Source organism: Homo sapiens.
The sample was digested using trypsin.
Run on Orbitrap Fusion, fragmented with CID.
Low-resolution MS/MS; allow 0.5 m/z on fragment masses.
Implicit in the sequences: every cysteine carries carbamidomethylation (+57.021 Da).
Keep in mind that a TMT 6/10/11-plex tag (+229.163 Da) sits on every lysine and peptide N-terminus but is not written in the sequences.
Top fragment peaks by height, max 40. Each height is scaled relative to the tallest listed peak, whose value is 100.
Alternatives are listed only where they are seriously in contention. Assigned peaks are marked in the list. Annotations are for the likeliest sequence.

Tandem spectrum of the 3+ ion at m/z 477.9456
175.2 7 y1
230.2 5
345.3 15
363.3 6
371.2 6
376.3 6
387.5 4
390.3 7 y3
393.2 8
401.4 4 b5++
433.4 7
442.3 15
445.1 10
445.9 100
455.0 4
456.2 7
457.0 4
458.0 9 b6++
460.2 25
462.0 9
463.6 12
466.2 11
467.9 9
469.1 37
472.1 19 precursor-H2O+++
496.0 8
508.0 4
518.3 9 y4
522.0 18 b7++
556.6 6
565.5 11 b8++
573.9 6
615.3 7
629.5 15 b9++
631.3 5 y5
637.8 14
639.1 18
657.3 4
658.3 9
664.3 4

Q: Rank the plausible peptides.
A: RLQSSLQSQR
Chance of being right: 0.98

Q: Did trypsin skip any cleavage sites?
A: The missed-cleavage count is 1, with no cut after R1.

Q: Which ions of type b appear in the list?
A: b5, b6, b7, b8 and b9.

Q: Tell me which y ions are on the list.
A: y1, y3, y4 and y5.